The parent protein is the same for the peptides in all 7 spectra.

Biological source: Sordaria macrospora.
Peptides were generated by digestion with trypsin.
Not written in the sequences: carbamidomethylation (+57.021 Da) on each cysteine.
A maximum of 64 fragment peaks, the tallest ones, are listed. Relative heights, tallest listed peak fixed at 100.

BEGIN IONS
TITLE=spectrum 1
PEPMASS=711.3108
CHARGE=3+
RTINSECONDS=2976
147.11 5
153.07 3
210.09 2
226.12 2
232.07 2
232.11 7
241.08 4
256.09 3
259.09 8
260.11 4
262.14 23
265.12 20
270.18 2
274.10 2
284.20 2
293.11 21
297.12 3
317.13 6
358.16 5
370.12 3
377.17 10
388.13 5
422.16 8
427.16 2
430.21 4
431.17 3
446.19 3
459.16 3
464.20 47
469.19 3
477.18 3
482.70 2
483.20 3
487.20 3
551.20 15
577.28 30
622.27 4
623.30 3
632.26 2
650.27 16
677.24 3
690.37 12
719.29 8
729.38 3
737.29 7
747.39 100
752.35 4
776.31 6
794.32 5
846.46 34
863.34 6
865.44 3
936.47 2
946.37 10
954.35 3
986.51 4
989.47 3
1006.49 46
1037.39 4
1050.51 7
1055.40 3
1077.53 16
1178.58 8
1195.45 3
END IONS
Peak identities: y2 (262.14) | y3 (377.17) | y4 (464.20) | y5 (577.28) | y6 (690.37) | y7 (747.39) | y8 (846.46) | y9 (1006.49) | y10 (1077.53) | y11 (1178.58) | b2 (293.11) | b3 (422.16) | b4 (551.20) | b5 (650.27) | b6 (737.29) | b7 (794.32) | b8 (954.35) | b9 (1055.40) | y4-18 (446.19) | y7-18 (729.38) | y9-17 (989.47) | b5-18 (632.26) | b6-18 (719.29) | b7-18 (776.31) | b9-18 (1037.39) | a2 (265.12) | a5 (622.27) | int(AC) (232.07) | int(CV-28) (232.11) | int(EE-18) (241.08) | int(EE) (259.09) | int(CV) (260.11) | int(VGL) (270.18) | int(GLI) (284.20) | int(CVG) (317.13) | int(EEV) (358.16) | int(CVGL) (430.21)
Matches:
1. YEEEVSGCTACVGLISDDK, 99%

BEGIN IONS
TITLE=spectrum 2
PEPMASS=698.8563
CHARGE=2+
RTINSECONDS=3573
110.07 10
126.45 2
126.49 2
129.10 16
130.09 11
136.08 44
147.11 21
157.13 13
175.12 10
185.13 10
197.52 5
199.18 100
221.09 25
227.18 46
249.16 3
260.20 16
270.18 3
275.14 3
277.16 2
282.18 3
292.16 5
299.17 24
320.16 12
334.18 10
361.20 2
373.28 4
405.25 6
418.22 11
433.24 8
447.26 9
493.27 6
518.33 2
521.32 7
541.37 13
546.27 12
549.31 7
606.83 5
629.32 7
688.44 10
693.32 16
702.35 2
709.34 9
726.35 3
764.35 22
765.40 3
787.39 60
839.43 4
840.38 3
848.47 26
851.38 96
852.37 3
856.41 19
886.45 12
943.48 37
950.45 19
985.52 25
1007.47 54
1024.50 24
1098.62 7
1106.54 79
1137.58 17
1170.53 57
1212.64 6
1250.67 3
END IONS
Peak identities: y1 (175.12) | y2 (361.20) | y3 (418.22) | y4 (546.27) | y5 (693.32) | y6 (764.35) | y7 (851.38) | y8 (950.45) | y9 (1007.47) | y10 (1170.53) | b2 (227.18) | b4 (447.26) | y5-64 (629.32) | y7-64 (787.39) | y8-64 (886.45) | y9-64 (943.48) | y10-64 (1106.54) | a2 (199.18) | int(YG) (221.09) | int(IY-28) (249.16) | int(IY) (277.16) | int(YGV) (320.16) | int(IYG) (334.18) | int(IYGV) (433.24) | immonium Y (136.08)
Matches:
1. LIYGVSAM[Oxidation]QGWR, 99%
Likely co-fragmented peptide: AINLHCFPALLK [z=2] - y1 (147.11) | b2 (185.13) | y2 (260.20) | b3 (299.17) | y3 (373.28) | y5 (541.37) | b5 (549.31) | y6 (688.44) | b6 (709.34) | y7 (848.47) | b7 (856.41) | y8 (985.52) | b9 (1024.50) | y9 (1098.62) | b10 (1137.58) | b11 (1250.67)

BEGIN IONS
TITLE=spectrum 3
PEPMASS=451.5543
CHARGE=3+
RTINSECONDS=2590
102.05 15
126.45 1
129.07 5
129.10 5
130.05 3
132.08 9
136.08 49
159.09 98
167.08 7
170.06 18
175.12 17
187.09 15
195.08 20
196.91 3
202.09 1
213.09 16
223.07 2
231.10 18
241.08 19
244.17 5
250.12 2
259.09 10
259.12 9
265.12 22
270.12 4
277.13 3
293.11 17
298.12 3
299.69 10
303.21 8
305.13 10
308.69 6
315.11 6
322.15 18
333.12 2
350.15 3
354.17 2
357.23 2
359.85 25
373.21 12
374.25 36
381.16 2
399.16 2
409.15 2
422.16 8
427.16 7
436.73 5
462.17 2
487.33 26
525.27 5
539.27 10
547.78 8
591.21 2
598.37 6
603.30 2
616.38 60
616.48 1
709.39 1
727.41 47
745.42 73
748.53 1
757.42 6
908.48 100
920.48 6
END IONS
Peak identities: y1 (175.12) | y2 (303.21) | y3 (374.25) | y4 (487.33) | y4(2+) (244.17) | y5 (616.38) | y5(2+) (308.69) | y6 (745.42) | y6(2+) (373.21) | y7 (908.48) | y8(2+) (547.78) | b2 (259.09) | y3-17 (357.23) | y5-18 (598.37) | y5-18(2+) (299.69) | y6-18 (727.41) | y8-17(2+) (539.27) | y9-18(2+) (603.30) | b2-18 (241.08) | b3-18 (427.16) | a2 (231.10) | int(YE-28) (265.12) | int(YE) (293.11) | int(WY-28) (322.15) | int(WY) (350.15) | int(YEE) (422.16) | immonium Y (136.08) | immonium W (159.09)
Matches:
1. EEWYEEIAKR, 99%

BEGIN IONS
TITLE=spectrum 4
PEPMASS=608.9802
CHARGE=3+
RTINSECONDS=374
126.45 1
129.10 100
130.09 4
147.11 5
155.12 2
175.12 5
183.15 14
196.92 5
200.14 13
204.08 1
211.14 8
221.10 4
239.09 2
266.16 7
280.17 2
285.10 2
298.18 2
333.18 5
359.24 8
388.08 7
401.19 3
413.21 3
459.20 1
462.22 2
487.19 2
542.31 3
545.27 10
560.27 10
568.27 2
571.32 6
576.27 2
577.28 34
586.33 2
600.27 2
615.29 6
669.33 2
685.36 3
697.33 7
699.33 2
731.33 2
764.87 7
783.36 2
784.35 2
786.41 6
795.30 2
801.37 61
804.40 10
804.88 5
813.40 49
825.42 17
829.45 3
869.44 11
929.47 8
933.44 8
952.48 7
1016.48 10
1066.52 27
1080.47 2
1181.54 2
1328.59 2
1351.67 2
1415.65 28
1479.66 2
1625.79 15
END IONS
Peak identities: y1 (147.11) | y3 (333.18) | y4 (462.22) | y5 (576.27) | y7 (801.37) | y7(2+) (401.19) | y8 (929.47) | y9 (1066.52) | y10 (1181.54) | y12 (1415.65) | y13(2+) (764.87) | y14 (1625.79) | y14(2+) (813.40) | b2 (200.14) | y1-18 (129.10) | y1-17 (130.09) | y7-18 (783.36) | y7-17 (784.35) | y12-18(2+) (699.33) | y14-18(2+) (804.40) | y14-17(2+) (804.88) | b3-17 (280.17) | int(PL-28) (183.15) | int(PL) (211.14) | int(HK) (266.16) | int(PLS) (298.18) | int(SFDH) (487.19) | int(PLSFD) (560.27) | int(PLSFDH) (697.33)
Matches:
1. AKPLSFDHKPQNEGEK, 99%
Likely co-fragmented peptide: HM[Oxidation]M[Oxidation]TNPDAIR [z=2] - y1 (175.12) | b2 (285.10) | y3 (359.24) | y5 (571.32) | y7 (786.41) | y8 (933.44) | y9 (1080.47)

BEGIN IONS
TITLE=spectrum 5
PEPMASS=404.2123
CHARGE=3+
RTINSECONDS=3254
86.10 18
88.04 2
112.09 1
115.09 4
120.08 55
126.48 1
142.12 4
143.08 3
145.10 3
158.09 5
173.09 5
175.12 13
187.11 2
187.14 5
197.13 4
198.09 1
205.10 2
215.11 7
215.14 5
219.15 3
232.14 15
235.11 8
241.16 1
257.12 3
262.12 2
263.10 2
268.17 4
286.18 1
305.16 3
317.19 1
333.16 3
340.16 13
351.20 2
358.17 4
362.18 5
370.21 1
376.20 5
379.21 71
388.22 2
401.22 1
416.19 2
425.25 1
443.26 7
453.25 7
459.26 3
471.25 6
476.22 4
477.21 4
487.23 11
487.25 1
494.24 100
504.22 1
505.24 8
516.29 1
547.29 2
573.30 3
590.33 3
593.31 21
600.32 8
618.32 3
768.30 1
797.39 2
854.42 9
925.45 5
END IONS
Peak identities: y1 (175.12) | y2 (232.14) | y3 (379.21) | y4 (494.24) | y5 (593.31) | y7 (797.39) | y8 (854.42) | y9 (925.45) | b2 (215.14) | b3 (286.18) | b6 (471.25) | b7 (618.32) | y1-17 (158.09) | y2-17 (215.11) | y3-17 (362.18) | y4-18 (476.22) | y4-17 (477.21) | b2-18 (197.13) | b3-18 (268.17) | b6-18 (453.25) | b7-18 (600.32) | a2 (187.14) | a6 (443.26) | a7 (590.33) | int(AA-28) (115.09) | int(AA) (143.08) | int(TA-28) (145.10) | int(TA) (173.09) | int(GF) (205.10) | int(DF-28) (235.11) | int(AAGG) (257.12) | int(GGF) (262.12) | int(DF) (263.10) | int(AGGF) (333.16) | immonium L/I (86.10) | immonium D (88.04) | immonium R-17 (112.09) | immonium F (120.08)
Matches:
1. ITAAGGFVDFGR, 99%

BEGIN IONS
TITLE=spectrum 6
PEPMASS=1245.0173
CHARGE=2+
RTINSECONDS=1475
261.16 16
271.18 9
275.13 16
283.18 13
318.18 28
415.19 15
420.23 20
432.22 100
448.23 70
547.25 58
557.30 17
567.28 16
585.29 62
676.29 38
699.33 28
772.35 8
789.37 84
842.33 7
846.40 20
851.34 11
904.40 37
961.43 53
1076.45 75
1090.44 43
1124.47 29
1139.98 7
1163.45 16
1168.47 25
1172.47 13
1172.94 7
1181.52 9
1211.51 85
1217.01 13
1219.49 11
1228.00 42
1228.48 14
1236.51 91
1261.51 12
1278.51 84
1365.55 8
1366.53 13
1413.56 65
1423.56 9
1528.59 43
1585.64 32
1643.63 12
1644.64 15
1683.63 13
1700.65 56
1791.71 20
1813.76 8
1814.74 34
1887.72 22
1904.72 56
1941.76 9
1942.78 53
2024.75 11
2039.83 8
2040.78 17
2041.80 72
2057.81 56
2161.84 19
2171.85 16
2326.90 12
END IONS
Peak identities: y2 (261.16) | y3 (318.18) | y4 (432.22) | y5 (547.25) | y6 (676.29) | y7 (789.37) | y8 (904.40) | y10 (1124.47) | y11 (1211.51) | y13 (1413.56) | y14 (1528.59) | y15 (1643.63) | y17 (1904.72) | y18 (2041.80) | b5 (448.23) | b6 (585.29) | b7 (699.33) | b8 (846.40) | b9 (961.43) | b10 (1076.45) | b12 (1278.51) | b13 (1365.55) | b15 (1585.64) | b16 (1700.65) | b18 (1942.78) | b19 (2057.81) | b20 (2171.85) | y4-17 (415.19) | y7-17 (772.35) | y17-17 (1887.72) | y19-17 (2161.84) | b6-18 (567.28) | b16-17 (1683.63) | b19-17 (2040.78) | b22-17(2+) (1163.45) | a5 (420.23) | a6 (557.30) | prec-17(2+) (1236.51) | int(HH) (275.13) | y15 M+1 (1644.64)
Matches:
1. GPGVHHNFDDSDSGYDLEDNGNK, 99%

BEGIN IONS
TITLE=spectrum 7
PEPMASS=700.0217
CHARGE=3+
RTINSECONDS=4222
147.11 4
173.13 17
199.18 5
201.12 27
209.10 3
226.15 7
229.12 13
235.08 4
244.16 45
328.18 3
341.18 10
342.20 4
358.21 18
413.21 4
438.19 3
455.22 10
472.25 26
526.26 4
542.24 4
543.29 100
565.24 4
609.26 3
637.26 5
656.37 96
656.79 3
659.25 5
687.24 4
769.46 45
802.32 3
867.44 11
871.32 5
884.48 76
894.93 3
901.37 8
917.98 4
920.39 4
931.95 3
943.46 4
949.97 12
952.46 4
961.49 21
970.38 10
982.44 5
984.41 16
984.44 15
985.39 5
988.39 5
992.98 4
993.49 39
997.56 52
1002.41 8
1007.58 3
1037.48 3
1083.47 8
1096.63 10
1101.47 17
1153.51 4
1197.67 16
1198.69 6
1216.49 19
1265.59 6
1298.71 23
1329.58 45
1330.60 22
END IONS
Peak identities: y1 (147.11) | y2 (244.16) | y3 (358.21) | y4 (472.25) | y5 (543.29) | y6 (656.37) | y7 (769.46) | y8 (884.48) | y9 (997.56) | y10 (1096.63) | y11 (1197.67) | y12 (1298.71) | y18(2+) (992.98) | b2 (201.12) | b8 (901.37) | b9 (1002.41) | b10 (1101.47) | b12 (1329.58) | y2-18 (226.15) | y3-17 (341.18) | y4-17 (455.22) | y5-17 (526.26) | y8-17 (867.44) | b9-18 (984.41) | b10-64 (1037.48) | b10-18 (1083.47) | b10-18(2+) (542.24) | b12-64 (1265.59) | a2 (173.13) | int(AH) (209.10) | int(LD) (229.12) | int(SM[Oxidation]) (235.08) | int(LDL) (342.20) | int(LANN) (413.21)
Matches:
1. ISM[Oxidation]EDAHTTVLDLLANNPK, 99%

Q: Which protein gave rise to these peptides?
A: Protein phosphatase 2C homolog 2 (SMACR_06516, A0A8S8ZGC1).

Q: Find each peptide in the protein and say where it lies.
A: LIYGVSAMQGWR (22-33), ISMEDAHTTVLDLLANNPK (34-52), YEEEVSGCTACVGLISDDK (119-137), AKPLSFDHKPQNEGEK (156-171), ITAAGGFVDFGR (174-185), EEWYEEIAKR (302-311), GPGVHHNFDDSDSGYDLEDNGNK (329-351).

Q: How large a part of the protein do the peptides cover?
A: They cover 25% of the protein, 111 of its 449 residues.